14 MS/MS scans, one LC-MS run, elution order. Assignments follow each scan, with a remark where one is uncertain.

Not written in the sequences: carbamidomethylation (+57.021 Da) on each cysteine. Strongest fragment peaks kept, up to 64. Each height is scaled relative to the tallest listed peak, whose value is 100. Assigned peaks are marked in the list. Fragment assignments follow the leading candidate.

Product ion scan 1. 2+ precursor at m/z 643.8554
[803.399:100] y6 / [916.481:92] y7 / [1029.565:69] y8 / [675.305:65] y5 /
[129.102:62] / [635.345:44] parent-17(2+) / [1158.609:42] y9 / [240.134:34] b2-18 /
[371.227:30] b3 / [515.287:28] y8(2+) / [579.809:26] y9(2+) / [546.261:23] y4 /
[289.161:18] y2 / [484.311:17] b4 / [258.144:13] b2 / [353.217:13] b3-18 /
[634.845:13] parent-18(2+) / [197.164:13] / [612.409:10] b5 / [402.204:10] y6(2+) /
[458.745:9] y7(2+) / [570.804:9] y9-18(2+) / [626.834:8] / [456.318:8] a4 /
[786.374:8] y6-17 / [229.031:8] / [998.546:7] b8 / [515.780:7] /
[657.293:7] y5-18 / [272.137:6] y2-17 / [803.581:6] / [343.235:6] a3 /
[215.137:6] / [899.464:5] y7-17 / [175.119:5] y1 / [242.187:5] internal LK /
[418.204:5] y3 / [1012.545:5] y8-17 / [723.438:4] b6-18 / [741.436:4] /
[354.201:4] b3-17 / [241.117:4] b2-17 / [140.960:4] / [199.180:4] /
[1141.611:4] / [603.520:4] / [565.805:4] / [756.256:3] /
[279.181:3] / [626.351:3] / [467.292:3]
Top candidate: KEILKEQENR [99%]
PTMs: none; Calculated monoisotopic mass: 1285.6990 Da; Precursor error: -2.1 ppm; Share of listed intensity explained: 84%; Protein match: Parkinson disease protein 7 (PARK7, Q99497); Measured neutral mass: 1285.696 Da

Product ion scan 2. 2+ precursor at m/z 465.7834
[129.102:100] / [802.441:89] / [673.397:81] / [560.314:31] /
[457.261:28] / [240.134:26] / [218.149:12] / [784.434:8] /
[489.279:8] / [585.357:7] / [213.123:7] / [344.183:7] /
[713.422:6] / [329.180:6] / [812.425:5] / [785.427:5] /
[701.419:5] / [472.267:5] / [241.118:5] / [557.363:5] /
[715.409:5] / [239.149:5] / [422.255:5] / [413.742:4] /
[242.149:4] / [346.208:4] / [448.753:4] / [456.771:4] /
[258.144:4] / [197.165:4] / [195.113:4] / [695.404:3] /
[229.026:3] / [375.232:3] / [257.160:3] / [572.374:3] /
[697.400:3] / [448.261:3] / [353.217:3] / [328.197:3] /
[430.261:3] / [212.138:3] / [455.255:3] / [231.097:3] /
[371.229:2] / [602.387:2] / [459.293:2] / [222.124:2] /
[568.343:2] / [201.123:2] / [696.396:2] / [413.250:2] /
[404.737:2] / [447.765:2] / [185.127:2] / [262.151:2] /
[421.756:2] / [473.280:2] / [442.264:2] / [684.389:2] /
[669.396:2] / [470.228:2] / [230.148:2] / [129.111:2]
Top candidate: none found
Measured neutral mass: 929.552 Da

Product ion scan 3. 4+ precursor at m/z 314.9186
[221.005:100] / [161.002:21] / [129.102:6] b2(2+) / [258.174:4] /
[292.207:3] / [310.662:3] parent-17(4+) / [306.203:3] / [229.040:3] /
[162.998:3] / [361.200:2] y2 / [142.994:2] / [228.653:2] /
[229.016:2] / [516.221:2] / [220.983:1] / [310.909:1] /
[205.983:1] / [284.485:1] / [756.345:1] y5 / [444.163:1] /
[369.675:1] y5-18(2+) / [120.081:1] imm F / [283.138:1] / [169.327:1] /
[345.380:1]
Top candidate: KKPFEEHWR [90%]
PTMs: none; Calculated monoisotopic mass: 1255.6462 Da; Precursor error: -0.7 ppm; Share of listed intensity explained: 9%; Protein match: Succinate dehydrogenase [ubiquinone] flavoprotein subunit, mitochondrial (SDHA, P31040); Measured neutral mass: 1255.645 Da

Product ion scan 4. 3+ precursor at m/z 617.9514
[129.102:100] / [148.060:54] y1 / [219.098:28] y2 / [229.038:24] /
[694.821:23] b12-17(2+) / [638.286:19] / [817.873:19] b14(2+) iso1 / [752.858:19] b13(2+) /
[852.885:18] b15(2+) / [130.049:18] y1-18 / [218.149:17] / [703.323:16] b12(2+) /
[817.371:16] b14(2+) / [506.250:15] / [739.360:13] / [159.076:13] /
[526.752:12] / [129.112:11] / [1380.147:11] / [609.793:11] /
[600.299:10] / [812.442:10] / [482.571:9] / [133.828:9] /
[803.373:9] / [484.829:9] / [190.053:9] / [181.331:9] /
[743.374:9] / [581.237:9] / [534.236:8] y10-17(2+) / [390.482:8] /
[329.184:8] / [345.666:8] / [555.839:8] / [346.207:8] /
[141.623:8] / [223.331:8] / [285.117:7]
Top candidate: KSEFFEKHGEEGVEAE [90%]
PTMs: none; Calculated monoisotopic mass: 1850.8323 Da; Precursor error: +0.1 ppm; Share of listed intensity explained: 35%; Protein match: Damage-control phosphatase ARMT1 (ARMT1, Q9H993); Measured neutral mass: 1850.832 Da

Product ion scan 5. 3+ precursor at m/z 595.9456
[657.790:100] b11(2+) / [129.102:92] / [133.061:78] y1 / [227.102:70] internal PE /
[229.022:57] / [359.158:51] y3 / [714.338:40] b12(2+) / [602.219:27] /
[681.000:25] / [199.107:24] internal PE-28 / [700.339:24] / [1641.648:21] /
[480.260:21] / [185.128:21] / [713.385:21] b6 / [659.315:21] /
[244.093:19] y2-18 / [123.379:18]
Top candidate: KETKPEPMEEDLPEN [90%]
PTMs: none; Calculated monoisotopic mass: 1784.8138 Da; Precursor error: +0.6 ppm; Share of listed intensity explained: 55%; Protein match: Stress-induced-phosphoprotein 1 (STIP1, P31948); Measured neutral mass: 1784.815 Da

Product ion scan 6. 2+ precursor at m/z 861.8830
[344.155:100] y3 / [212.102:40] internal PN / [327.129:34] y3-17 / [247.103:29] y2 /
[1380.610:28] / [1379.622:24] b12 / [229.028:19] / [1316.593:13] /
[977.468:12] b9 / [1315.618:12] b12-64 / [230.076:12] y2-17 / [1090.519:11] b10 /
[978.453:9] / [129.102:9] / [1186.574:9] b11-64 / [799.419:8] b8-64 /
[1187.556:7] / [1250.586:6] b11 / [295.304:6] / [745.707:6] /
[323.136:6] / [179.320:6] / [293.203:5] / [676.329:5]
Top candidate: KLCM(+15.99)GSGLNLCEPNN [90%]
PTMs: oxidation on M4; Calculated monoisotopic mass: 1721.7535 Da; Precursor error: -1.2 ppm; Share of listed intensity explained: 71%; Protein match: Serotransferrin (TF, P02787); Measured neutral mass: 1721.751 Da

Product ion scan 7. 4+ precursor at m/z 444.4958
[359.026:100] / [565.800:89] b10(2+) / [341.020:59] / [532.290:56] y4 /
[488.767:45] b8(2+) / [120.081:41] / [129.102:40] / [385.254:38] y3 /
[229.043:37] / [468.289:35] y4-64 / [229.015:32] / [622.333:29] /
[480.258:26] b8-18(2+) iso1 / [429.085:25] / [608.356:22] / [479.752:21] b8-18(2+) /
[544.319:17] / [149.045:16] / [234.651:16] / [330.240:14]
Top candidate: KYQDRLATPGLM(+15.99)IRP [90%]
PTMs: oxidation on M12; Calculated monoisotopic mass: 1773.9560 Da; Precursor error: -1.1 ppm; Share of listed intensity explained: 41%; Protein match: Sodium/potassium-transporting ATPase subunit beta-2 (ATP1B2, P14415); Measured neutral mass: 1773.954 Da

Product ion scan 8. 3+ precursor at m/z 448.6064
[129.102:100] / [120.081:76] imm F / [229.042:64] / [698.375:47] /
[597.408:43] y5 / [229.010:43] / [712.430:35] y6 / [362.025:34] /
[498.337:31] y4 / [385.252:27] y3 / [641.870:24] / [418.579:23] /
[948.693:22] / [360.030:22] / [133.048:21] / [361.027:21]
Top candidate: KLDFKDVLLRP [90%]
PTMs: none; Calculated monoisotopic mass: 1342.7973 Da; Precursor error: +0.1 ppm; Share of listed intensity explained: 34%; Measured neutral mass: 1342.797 Da

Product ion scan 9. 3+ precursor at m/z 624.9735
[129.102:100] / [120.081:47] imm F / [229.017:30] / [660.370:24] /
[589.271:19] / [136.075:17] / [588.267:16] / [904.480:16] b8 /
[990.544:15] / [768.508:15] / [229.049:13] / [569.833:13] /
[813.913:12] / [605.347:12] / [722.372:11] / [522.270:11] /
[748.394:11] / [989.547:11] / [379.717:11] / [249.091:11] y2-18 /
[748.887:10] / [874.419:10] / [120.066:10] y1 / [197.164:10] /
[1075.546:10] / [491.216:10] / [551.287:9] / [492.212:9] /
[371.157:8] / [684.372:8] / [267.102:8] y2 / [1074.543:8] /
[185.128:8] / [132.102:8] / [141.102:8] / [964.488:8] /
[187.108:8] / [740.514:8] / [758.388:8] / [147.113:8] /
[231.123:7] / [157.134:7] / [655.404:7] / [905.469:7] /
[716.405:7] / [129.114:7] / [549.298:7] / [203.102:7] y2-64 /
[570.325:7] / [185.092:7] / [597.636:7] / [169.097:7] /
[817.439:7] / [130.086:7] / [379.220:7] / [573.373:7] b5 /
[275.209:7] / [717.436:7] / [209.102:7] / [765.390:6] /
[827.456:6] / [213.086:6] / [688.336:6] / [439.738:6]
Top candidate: KLAIFTDDIKMDSQM(+15.99)T [85%]
PTMs: oxidation on M15; Calculated monoisotopic mass: 1871.9009 Da; Precursor error: -1.2 ppm; Share of listed intensity explained: 14%; Protein match: Syntaxin-1B (STX1B, P61266); Measured neutral mass: 1871.899 Da

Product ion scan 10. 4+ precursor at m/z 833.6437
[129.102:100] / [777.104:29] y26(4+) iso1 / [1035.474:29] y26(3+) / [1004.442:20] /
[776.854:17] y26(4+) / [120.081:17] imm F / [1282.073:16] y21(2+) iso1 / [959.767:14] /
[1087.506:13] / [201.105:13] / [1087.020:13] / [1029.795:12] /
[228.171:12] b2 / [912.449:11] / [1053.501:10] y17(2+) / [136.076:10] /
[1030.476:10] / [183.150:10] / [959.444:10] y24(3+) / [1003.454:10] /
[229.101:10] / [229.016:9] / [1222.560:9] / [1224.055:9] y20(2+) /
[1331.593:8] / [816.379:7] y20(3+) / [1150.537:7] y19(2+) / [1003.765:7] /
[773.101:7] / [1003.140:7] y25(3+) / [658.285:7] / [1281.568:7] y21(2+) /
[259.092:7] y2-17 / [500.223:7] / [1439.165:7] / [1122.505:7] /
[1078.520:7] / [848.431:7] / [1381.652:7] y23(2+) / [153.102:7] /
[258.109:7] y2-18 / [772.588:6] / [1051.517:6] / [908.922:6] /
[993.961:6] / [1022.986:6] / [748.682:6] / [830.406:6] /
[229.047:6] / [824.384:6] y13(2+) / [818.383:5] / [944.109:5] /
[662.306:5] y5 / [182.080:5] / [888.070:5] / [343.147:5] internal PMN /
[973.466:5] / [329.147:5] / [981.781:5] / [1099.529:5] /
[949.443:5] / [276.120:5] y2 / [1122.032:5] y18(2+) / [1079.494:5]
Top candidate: KVPMNTVDFGHVTEEWRDLQSAEKEEQE [90%]
PTMs: none; Calculated monoisotopic mass: 3330.5463 Da; Precursor error: -0.2 ppm; Share of listed intensity explained: 34%; Protein match: Synaptotagmin-1 (SYT1, P21579); Measured neutral mass: 3330.546 Da

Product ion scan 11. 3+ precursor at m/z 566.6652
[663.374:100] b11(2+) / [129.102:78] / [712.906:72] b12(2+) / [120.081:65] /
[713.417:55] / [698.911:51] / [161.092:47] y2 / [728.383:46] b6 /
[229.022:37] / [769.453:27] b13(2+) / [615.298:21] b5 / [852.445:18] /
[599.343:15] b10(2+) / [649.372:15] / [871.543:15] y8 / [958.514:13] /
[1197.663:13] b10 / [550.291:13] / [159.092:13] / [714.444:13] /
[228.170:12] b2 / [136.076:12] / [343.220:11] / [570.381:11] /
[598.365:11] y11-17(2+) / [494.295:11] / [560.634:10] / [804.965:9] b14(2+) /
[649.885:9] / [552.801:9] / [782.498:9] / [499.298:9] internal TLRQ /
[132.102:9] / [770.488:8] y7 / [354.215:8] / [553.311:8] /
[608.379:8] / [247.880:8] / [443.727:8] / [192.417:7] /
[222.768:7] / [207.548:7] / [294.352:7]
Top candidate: KVEEEIVTLRQVLAA [99%]
PTMs: none; Calculated monoisotopic mass: 1696.9723 Da; Precursor error: +0.8 ppm; Share of listed intensity explained: 43%; Protein match: Tumor protein D54 (TPD52L2, O43399); Measured neutral mass: 1696.974 Da

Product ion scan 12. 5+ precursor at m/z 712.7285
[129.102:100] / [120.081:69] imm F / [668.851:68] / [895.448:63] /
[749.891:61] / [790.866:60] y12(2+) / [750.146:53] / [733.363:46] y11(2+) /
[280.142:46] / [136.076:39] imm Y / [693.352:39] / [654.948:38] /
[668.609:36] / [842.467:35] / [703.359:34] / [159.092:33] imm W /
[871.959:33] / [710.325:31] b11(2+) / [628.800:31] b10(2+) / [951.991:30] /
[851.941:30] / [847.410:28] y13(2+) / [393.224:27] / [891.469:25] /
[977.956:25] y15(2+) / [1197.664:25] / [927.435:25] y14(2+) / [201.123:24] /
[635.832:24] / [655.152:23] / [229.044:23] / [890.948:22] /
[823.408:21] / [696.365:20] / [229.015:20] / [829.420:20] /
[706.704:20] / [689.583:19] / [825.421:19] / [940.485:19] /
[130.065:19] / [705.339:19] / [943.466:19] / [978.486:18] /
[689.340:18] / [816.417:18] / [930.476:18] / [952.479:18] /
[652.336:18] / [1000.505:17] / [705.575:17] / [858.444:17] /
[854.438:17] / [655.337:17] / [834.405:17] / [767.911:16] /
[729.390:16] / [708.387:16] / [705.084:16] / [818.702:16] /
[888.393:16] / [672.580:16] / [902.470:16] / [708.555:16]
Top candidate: KRHCAEPFTEYWTCIDYTGQQLFRHCR [90%]
PTMs: only the fixed ones; Calculated monoisotopic mass: 3558.6132 Da; Precursor error: -2.0 ppm; Share of listed intensity explained: 21%; Protein match: NADH dehydrogenase [ubiquinone] 1 alpha subcomplex subunit 8 (NDUFA8, P51970); Measured neutral mass: 3558.606 Da

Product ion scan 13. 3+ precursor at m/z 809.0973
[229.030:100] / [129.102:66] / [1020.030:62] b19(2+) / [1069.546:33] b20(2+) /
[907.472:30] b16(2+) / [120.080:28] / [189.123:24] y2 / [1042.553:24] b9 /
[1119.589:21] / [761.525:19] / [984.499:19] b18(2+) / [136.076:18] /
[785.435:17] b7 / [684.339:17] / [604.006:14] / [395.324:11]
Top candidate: KTLVDEVQELEAKSQDPGAVVLG [90%]
PTMs: none; Calculated monoisotopic mass: 2424.2748 Da; Precursor error: -1.9 ppm; Share of listed intensity explained: 41%; Protein match: Phospholipid-transporting ATPase IA (ATP8A1, Q9Y2Q0); Measured neutral mass: 2424.270 Da

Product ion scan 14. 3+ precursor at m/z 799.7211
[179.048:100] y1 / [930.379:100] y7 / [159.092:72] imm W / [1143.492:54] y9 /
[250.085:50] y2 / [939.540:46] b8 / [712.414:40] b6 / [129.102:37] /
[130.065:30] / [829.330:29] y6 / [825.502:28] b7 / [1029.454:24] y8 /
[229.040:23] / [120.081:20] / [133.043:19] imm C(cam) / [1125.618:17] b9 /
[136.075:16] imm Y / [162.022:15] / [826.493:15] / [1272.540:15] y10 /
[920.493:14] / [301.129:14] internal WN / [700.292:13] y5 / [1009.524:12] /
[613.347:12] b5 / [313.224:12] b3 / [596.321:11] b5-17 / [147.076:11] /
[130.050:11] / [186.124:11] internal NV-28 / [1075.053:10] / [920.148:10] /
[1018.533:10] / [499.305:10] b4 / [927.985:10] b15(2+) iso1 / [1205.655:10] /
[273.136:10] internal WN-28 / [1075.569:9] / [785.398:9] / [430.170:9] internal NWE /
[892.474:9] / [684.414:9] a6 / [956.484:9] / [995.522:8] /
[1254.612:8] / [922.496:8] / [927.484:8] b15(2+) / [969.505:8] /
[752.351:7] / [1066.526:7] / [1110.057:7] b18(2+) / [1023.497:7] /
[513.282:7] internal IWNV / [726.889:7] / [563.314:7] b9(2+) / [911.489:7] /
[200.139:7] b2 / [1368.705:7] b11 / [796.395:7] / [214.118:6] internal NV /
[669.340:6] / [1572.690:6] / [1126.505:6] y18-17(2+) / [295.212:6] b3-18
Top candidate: KAIWNVINWENVTERYMAC [99%]
PTMs: only the fixed ones; Calculated monoisotopic mass: 2396.1406 Da; Precursor error: +0.4 ppm; Share of listed intensity explained: 69%; Protein match: Superoxide dismutase [Mn], mitochondrial (SOD2, P04179); Measured neutral mass: 2396.141 Da

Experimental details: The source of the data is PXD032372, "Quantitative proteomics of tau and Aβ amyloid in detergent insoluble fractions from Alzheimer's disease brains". Sample: Homo sapiens. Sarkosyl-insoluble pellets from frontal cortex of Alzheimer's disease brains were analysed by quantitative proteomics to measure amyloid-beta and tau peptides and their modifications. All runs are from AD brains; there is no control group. Recorded for this sample: material: frontal cortex; clinical group: Alzheimer's disease. Proteins were cut into peptides with Lys-N. The instrument in this experiment was Orbitrap Eclipse; ions were fragmented by HCD.